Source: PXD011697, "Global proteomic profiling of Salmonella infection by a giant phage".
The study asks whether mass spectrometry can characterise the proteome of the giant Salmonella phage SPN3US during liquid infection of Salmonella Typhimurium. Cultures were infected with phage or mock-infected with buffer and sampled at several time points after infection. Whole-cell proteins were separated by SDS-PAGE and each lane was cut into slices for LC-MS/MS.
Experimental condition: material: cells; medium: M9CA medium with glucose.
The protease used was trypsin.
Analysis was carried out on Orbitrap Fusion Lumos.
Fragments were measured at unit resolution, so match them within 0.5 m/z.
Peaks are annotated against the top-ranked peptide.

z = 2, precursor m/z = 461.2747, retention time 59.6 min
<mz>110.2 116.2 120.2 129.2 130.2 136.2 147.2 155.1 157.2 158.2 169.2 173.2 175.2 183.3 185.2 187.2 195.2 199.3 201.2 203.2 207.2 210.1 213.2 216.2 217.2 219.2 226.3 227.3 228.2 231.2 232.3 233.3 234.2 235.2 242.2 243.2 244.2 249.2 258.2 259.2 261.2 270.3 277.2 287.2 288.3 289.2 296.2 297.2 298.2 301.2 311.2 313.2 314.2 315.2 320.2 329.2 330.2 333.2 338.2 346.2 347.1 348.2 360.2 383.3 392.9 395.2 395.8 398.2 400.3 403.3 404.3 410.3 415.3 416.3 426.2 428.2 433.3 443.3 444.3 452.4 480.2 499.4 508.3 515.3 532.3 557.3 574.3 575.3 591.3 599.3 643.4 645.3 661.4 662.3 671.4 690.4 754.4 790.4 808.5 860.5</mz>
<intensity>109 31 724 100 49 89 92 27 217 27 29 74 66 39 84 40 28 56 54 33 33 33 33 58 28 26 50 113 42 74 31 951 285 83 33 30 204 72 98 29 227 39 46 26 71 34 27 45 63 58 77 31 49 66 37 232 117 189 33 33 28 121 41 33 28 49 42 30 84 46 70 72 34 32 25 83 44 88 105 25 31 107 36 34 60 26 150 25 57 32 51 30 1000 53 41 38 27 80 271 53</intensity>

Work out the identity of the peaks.
147.2 y1, 333.2 y3, 404.3 y4, 574.3 y6, 661.4 y7, 808.5 y8, 261.2 b2, 348.2 b3, 129.2 y1-H2O, 315.2 y3-H2O, 444.3 y5-NH3, 557.3 y6-NH3, 643.4 y7-H2O, 790.4 y8-H2O, 233.3 a2, 320.2 a3, 443.3 b4-H2O or y5-H2O, 120.2 imm(F), 575.3 y6 isotope, 662.3 y7 isotope

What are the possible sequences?
LFSLGAVSK - 99%

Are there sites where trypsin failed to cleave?
Zero.

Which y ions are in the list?
y1, y3, y4, y6, y7 and y8.

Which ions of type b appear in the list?
b2 and b3.

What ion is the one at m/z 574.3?
At m/z 574.3: y6, corresponding to the last 6 residues (LGAVSK), charge 1+.